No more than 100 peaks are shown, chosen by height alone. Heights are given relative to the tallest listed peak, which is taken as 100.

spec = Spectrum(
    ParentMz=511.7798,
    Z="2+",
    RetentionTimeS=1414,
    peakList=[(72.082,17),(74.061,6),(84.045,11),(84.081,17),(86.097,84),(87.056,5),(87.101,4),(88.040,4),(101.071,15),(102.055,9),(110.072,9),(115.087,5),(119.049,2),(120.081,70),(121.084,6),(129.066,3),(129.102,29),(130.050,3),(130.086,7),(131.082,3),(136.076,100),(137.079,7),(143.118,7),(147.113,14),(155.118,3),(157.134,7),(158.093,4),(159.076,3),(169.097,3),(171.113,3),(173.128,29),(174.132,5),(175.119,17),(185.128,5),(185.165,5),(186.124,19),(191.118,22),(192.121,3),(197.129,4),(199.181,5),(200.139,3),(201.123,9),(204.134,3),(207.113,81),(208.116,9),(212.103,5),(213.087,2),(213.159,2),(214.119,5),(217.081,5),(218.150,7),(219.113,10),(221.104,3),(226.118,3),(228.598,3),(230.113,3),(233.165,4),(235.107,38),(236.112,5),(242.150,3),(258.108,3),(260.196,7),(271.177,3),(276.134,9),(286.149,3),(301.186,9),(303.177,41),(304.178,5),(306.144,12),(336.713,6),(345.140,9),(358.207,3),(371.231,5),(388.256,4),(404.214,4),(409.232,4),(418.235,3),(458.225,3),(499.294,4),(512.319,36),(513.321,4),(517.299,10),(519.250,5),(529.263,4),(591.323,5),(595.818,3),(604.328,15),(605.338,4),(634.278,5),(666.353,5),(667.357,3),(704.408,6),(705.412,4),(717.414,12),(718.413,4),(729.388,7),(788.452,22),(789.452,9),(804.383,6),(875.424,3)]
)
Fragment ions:
- 147.113: y1 +K
- 260.196: y2 +L
- 388.256: y3 +Q
- 517.299: y4 +E
- 604.328: y5 +S
- 717.414: y6 +L
- 788.452: y7 +A
- 235.107: b2 +AY
- 306.144: b3 +A
- 129.102: y1-H2O
- 130.086: y1-NH3
- 371.231: y3-NH3
- 207.113: a2
- 157.134: AL-CO internal
- 173.128: LS-CO internal
- 185.128: AL internal
- 201.123: LS internal
- 217.081: SE internal
- 230.113: EQ-CO internal
- 242.150: QL internal
- 258.108: EQ internal
- 345.140: SEQ internal
- 458.225: LSEQ internal
- 84.045: imm E-H2O
- 84.081: imm K-NH3
- 86.097: imm L/I
- 101.071: imm Q
- 102.055: imm E
- 136.076: imm Y
- 87.101: imm L/I M+1
- 137.079: imm Y M+1
- 174.132: LS-CO internal M+1
- 208.116: a2 M+1
- 236.112: b2 M+1
- 718.413: y6 M+1
- 789.452: y7 M+1
Assignment: AYALSEQLK
Probability correct: 99%
Matched intensity: 56%
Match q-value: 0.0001
Observed mass: 1021.545 Da
Stretches of unproven order: A1-Y2

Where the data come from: Cleavage enzyme: trypsin. Instrument used: Q Exactive HF. Fragmentation used: HCD.